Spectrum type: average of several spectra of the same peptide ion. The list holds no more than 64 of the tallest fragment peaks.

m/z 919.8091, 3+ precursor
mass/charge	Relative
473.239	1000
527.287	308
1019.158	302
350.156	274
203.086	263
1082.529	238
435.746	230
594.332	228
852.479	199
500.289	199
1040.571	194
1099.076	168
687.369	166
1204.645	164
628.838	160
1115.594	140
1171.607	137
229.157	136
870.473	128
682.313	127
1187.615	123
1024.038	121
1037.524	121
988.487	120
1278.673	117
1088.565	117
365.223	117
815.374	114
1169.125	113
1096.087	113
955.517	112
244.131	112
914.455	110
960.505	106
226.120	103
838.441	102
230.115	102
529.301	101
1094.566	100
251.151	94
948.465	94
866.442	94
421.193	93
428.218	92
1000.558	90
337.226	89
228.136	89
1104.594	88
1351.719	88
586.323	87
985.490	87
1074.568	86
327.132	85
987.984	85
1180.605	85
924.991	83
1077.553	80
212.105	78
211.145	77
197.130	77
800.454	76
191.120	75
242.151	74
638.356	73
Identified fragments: 203.086 (b2), 244.131 (y2-18), 327.132 (int PND), 350.156 (b3), 421.193 (b4), 428.218 (int EQGI), 473.239 (y4), 586.323 (y5), 687.369 (y6), 800.454 (y7), 955.517 (y17^2), 1000.558 (y9), 1040.571 (y19^2), 1077.553 (b20-18^2), 1096.087 (y20-17^2), 1104.594 (y20^2), 1115.594 (y10), 1169.125 (y21^2), 1204.645 (y22^2), 1351.719 (y12)
Hits:
1. MAFAEQGITELSKHVDSLITIPNDK: 99%
Molecular formula: C121H197N31O40S; Bonds covered: 13 of 24; Source protein: Cell division protein FtsZ (ftsZ, P0A9A6); Position in protein: 143-167

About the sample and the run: Sample: Escherichia coli. Fragmentation used: HCD.